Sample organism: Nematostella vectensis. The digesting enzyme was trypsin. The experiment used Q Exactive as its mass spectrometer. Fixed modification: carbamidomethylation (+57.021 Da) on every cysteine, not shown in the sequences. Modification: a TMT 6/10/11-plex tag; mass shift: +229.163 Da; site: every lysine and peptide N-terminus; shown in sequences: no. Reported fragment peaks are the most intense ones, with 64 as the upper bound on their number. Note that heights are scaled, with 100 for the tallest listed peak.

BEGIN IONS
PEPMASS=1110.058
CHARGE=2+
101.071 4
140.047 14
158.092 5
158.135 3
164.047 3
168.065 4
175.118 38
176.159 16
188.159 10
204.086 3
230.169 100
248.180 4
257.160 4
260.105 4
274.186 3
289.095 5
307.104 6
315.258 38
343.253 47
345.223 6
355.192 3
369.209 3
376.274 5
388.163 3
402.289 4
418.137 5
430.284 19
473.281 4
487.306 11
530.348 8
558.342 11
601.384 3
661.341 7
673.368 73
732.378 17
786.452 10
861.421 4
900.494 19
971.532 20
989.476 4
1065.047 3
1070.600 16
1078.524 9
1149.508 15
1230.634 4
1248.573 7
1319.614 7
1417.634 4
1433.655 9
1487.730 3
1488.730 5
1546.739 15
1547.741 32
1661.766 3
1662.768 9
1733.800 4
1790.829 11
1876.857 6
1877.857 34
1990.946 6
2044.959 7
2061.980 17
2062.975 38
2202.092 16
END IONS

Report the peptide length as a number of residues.
A total of 19 residues.

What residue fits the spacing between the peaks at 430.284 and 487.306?
Observed difference: 57.022. Matching residue: glycine (G). Residue mass: 57.021.

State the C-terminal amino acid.
R = arginine.

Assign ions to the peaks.
Imm-Q: 101.071
y1-NH3: 158.092
y1: 175.118
whole tag: 230.169
y2-NH3: 257.160
int VC: 260.105
y2: 274.186
int CQ: 289.095
a1: 315.258
b1: 343.253
y3: 345.223
int VCQ: 388.163
a2: 402.289
int CQE: 418.137
b2: 430.284
y4: 473.281
b3: 487.306
a4: 530.348
b4: 558.342
y6: 661.341
b5: 673.368
y7: 732.378
b6: 786.452
y8: 861.421
b7: 900.494
b8: 971.532
y9: 989.476
b9: 1070.600
y10: 1149.508
b10: 1230.634
y11: 1248.573
y12: 1319.614
y13: 1433.655
b12: 1487.730
b12 isotope: 1488.730
y14: 1546.739
y15: 1661.766
y18: 1876.857

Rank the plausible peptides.
ISGADINAVCQEAGMQAVR, 99%

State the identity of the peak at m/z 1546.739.
m/z 1546.739 is identified as y14, representing the last 14 residues (INAVCQEAGMQAVR), charge 1+.

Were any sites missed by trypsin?
No, none.

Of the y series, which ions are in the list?
y1, y2, y3, y4, y6, y7, y8, y9, y10, y11, y12, y13, y14, y15 and y18.